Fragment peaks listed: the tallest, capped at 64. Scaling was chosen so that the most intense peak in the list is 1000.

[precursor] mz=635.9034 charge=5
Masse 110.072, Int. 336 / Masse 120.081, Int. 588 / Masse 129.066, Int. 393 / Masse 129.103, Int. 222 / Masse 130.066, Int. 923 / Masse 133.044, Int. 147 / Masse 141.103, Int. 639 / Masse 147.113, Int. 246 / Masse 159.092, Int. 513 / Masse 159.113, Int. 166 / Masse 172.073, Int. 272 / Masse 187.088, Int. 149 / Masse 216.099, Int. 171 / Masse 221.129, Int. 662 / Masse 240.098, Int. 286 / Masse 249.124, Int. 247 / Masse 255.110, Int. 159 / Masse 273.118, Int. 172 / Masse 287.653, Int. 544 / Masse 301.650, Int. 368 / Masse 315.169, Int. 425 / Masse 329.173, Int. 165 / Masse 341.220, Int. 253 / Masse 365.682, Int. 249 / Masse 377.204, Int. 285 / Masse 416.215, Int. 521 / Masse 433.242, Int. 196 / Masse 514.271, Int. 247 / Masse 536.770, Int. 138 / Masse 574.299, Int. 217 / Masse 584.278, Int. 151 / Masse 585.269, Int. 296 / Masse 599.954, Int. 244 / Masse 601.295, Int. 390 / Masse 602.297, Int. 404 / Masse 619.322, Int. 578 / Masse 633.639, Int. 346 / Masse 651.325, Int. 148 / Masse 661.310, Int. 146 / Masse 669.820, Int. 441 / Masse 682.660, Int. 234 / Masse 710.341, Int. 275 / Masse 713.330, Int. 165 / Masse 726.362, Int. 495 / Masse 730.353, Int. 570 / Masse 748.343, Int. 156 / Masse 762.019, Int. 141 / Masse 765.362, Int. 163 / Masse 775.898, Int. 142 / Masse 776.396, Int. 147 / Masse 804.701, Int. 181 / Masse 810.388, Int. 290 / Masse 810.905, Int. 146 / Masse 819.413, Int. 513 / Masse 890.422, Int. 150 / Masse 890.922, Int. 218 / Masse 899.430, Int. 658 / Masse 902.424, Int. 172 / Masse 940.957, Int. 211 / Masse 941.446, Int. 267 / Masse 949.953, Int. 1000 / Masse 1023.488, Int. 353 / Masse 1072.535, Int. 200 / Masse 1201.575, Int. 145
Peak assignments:
ion	m/z
y1+ +K	147.11
y3+ +TE	377.20
y4+ +H	514.27
y5+ +H	651.33
y6+ +N	765.36
y7+ +H	902.42
y9+ +GL	1072.54
y9++	536.77
y10+ +E	1201.58
y10++	601.30
y11++ +H	669.82
y12++ +L	726.36
y13++ +V	775.90
y14++ +S	819.41
y15++ +C[Carbamidomethyl]	899.43
y15+++	599.95
y16++ +T	949.95
y16+++	633.64
y17++ +F	1023.49
y17+++	682.66
b2+ +[Carbamidomethyl]-KE	315.17
b3+ +T	416.22
b4+ +W	602.30
b4++	301.65
b5+ +Q	730.35
b5++	365.68
y1-H2O+	129.10
y2-NH3++	130.07
y4-NH3++	249.12
y6-NH3+	748.34
y11-NH3++	661.31
y14-NH3++	810.91
y15-H2O++	890.42
y15-NH3++	890.92
y16-H2O++	940.96
y16-NH3++	941.45
b4-H2O+	584.28
b4-NH3+	585.27
b5-NH3+	713.33
a4+	574.30
GN internal	172.07
NT internal	216.10
GNT-H2O internal	255.11
GNT internal	273.12
immonium H	110.07
immonium F	120.08
immonium C(cam)	133.04
immonium W	159.09
y13++ iso1	776.40
Possible peptides:
* [Carbamidomethyl]-KETWQQGNTFTC[Carbamidomethyl]SVLHEGLHNHHTEK (likely)
* K[Carbamidomethyl]ETWQQGNTFTC[Carbamidomethyl]SVLHEGLHNHHTEK (long shot)
Localization is not certain.
Neutral mass: 3174.481 Da

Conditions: The sample was obtained from Homo sapiens. Cleavage enzyme: trypsin. Fragment spectra were generated by HCD and measured on Q Exactive.